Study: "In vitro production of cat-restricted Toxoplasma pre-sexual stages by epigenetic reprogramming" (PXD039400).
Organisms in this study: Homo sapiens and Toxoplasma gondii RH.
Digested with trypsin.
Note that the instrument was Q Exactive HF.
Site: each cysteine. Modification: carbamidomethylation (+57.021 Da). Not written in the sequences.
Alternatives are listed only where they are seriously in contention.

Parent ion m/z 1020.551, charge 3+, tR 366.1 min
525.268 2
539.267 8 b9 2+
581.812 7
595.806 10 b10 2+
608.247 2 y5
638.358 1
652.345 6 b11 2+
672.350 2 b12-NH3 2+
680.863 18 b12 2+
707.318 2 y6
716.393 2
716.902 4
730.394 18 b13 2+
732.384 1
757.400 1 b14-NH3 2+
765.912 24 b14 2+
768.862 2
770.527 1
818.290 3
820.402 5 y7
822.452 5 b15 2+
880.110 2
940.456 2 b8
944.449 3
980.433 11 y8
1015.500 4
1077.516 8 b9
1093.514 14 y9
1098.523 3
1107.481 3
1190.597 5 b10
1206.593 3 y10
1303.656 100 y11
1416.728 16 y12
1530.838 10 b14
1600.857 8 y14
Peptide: GNLLYNHQHIIGVALLPILCLVCGESR, probability 99%
PTMs: only the fixed ones; Formula: C136H223N39O37S2; Share of listed intensity explained: 88%; Backbone bonds with an ion: 15 of 26